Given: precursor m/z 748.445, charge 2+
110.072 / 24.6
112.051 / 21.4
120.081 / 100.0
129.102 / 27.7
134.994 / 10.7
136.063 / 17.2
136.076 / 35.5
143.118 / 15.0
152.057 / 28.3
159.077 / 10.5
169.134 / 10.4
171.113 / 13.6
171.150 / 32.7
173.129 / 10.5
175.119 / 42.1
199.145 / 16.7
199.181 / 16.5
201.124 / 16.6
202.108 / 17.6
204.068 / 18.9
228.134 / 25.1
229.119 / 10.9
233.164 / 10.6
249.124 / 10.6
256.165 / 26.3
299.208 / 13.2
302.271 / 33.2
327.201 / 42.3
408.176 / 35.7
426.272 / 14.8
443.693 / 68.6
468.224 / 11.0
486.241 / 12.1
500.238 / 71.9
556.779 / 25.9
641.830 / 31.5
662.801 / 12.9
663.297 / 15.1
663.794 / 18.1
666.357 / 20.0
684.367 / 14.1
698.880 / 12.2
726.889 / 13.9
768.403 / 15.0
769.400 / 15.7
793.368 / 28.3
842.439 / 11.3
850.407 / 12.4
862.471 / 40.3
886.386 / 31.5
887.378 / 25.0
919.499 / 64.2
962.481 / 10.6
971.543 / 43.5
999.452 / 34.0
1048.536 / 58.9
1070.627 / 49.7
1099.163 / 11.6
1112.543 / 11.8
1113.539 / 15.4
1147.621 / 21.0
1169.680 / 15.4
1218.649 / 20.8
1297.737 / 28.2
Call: VVGAVVDEIINLVR - 99%
Calculated monoisotopic mass: 1494.8770 Da
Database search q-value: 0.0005
Precursor neutral mass: 1494.875 Da
Explained peaks:
  1070.627 y_9
  971.543 y_8
  327.201 b_4
  175.119 y_1
  171.150 a_2
  1297.737 y_12
  256.165 b_3
  228.134 internal-VGA
  199.145 b_2
  769.400 b_8
  1169.680 y_10
  426.272 b_5
  299.208 a_4
Likely co-fragmented peptide: DRHYDAGALLLGLGTFAAVEGPVNTYLR/4 at m/z 748.14, with y_5 666.357, y_7 862.471, y_8 919.499, y_9 1048.536, b_10 1112.543, y_11 1218.649

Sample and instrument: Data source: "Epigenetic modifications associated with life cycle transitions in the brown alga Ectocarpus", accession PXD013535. Species sampled: Ectocarpus siliculosus. Sample details: strain: Ec32; material: histones from isolated nuclei; extract: acid-extracted histones, SDS-PAGE gel band, protease digest. For digestion, trypsin was used. For these measurements the instrument was Q Exactive HF-X and fragmentation was done by HCD.